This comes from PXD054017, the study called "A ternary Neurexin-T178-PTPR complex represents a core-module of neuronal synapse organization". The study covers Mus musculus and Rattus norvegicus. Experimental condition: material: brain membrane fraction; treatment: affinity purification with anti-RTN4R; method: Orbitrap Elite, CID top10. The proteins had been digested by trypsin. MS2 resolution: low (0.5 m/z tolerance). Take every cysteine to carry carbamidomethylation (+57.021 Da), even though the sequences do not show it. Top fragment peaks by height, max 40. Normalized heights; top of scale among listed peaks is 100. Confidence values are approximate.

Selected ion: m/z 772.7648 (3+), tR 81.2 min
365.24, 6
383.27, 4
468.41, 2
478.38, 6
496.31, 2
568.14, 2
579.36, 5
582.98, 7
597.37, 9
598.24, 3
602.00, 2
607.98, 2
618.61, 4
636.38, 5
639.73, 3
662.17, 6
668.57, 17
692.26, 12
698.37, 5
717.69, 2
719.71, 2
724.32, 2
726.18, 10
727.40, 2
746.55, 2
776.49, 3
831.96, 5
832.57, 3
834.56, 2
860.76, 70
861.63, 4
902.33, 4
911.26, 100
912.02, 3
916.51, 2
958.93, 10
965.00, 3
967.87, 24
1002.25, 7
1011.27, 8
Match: (pyro)-QIASLTGLVQSALFKGPITSSSK
P(correct): 99%
Alternative assignments: nothing close
Molecular formula: C104H174N26O33
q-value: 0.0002
Residues the ladder does not order: Q1-A3, L8-V9, L13-K15, G16-K23
Annotated peaks: 776.49 (y8), 582.98 (y11²⁺ +LFK), 618.61 (y12²⁺ +A), 662.17 (y13²⁺ +S), 726.18 (y14²⁺ +Q), 831.96 (y16²⁺ +LV), 860.76 (y17²⁺ +G), 911.26 (y18²⁺ +T), 967.87 (y19²⁺ +L), 1011.27 (y20²⁺ +S), 383.27 (b4), 496.31 (b5 +L), 597.37 (b6 +T), 668.57 (y20-H2O³⁺), 692.26 (y21-H2O³⁺), 365.24 (b4-H2O), 579.36 (b6-H2O), 636.38 (b7-H2O), 958.93 (y19-H2O²⁺ or y19-NH3²⁺), 598.24 (b6 13C)